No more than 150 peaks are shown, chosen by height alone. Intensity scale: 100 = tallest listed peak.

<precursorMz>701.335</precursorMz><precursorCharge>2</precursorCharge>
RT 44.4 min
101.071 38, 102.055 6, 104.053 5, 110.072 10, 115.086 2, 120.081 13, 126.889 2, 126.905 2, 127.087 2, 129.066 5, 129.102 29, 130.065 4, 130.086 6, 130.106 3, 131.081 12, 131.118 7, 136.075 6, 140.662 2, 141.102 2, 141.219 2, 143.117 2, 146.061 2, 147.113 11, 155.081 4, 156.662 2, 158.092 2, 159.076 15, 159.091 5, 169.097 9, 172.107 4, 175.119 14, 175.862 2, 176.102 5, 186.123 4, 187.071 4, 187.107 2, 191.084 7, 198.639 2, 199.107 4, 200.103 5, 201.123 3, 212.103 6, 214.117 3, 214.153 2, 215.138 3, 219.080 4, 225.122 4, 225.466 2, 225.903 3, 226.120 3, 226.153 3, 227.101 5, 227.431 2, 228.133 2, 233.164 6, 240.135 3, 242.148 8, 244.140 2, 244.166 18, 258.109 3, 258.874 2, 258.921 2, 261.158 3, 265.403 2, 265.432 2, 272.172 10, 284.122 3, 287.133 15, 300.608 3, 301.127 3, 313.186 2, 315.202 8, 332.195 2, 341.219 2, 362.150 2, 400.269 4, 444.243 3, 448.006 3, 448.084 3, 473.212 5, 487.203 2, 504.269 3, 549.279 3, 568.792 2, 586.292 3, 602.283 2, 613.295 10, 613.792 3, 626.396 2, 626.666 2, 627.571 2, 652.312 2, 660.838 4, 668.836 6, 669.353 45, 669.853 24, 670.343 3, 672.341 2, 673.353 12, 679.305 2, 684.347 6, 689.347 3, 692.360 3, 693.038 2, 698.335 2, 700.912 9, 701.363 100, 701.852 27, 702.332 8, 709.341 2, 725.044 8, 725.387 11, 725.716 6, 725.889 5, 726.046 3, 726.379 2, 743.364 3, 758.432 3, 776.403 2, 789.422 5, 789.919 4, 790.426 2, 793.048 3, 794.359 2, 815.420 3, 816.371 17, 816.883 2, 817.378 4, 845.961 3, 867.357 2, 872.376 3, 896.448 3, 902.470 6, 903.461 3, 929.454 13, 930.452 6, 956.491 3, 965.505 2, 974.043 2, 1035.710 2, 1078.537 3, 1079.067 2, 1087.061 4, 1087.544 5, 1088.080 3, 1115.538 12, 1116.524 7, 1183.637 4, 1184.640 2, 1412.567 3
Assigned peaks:
147.113	y1
244.166	y2
315.202	y3
444.243	y4
816.371	y7
929.454	y8
1115.538	y9
159.076	b2
287.133	b3
473.212	b4
586.292	b5
129.102	y1-H2O
130.086	y1-NH3
226.153	y2-H2O
613.295	y10-H2O^2+
131.081	a2
101.071	imm. Q
102.055	imm. E
159.091	imm. W
130.106	y1-H2O isotope
613.792	y10-H2O^2+ isotope
817.378	y7 isotope
930.452	y8 isotope
Candidates, best first: {"SAQWLDQEEAPK": 0.99}
Share of listed intensity explained: 27%
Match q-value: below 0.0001
Protein match: Histone-lysine N-methyltransferase SETMAR (SETMAR, Q53H47)
Organism: Homo sapiens

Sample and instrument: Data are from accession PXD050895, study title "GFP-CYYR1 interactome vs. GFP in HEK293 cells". Source organism: Homo sapiens. Conditions of this sample: strain: HEK293; material: cell lysate; extract: GFP-Trap affinity pull-down. The digesting enzyme was trypsin. Fragmentation: HCD; instrument: Q Exactive HF-X.